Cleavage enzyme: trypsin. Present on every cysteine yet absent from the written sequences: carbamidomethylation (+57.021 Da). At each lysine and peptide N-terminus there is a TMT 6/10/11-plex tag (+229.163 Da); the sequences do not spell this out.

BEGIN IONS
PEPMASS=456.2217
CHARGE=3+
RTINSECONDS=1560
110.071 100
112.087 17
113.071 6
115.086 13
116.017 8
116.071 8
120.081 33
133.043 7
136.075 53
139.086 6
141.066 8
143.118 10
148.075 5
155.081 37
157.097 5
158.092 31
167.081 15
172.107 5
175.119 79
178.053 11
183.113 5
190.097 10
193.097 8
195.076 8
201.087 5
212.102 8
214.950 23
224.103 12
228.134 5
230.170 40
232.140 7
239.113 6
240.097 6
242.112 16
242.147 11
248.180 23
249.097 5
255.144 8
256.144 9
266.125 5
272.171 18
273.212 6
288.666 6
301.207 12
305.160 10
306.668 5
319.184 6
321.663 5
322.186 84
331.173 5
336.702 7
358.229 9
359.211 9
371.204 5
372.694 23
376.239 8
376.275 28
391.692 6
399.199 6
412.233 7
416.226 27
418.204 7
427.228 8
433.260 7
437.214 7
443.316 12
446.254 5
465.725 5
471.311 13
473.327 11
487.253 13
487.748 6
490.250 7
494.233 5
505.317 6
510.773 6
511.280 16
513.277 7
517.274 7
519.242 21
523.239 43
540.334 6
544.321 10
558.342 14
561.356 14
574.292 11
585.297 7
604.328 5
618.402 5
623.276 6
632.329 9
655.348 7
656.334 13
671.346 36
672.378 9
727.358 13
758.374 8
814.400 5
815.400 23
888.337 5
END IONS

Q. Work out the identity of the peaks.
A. 112.087 imm. R-NH3 | 120.081 imm. F | 158.092 y(1)-NH3 | 175.119 y(1) | 230.170 cleaved tag | 273.212 a(1) | 301.207 b(1) | 305.160 y(2)-NH3 | 306.668 b(4)-NH3(2+) | 322.186 y(2) | 372.694 b(5)(2+) | 437.214 y(3) | 465.725 b(7)(2+) | 494.233 y(4) | 523.239 b(8)(2+) | 623.276 y(5) | 727.358 b(5)-NH3

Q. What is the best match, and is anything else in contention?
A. ADRGDEGDFR (99%)

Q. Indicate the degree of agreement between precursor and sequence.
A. The error is -3.2 ppm, given a calculated m/z of 456.2231.

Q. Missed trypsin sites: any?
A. 1, namely after R3.